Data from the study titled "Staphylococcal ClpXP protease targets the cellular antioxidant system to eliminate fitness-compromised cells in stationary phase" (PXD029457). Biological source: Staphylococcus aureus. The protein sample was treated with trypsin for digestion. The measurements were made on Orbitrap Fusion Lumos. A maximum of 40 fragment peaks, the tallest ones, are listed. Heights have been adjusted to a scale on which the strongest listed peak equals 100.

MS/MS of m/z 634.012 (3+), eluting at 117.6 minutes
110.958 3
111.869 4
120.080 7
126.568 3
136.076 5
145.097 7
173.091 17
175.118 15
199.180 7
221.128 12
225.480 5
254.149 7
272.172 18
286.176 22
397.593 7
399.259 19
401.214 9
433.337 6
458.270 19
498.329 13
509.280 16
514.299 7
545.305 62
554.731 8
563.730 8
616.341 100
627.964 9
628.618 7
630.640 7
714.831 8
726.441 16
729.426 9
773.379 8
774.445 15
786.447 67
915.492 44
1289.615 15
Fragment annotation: {"175.118": "y1", "272.172": "y2", "458.270": "y4", "545.305": "y5", "616.341": "y6", "729.426": "y7", "786.447": "y8", "915.492": "y9", "1289.615": "y12", "173.091": "b2", "286.176": "b3", "399.259": "b4", "498.329": "b5", "726.441": "b7", "221.128": "y4-NH3²⁺", "145.097": "a2"}
Putative peptide: TALLVLDMQEGIASSVPR (prob. 0.99)
Elemental formula: C82H142N22O27S; Theoretical neutral mass: 1899.0135 Da; Explained intensity: 75%; Bond coverage: 14 of 17; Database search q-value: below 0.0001; Neutral mass: 1899.014 Da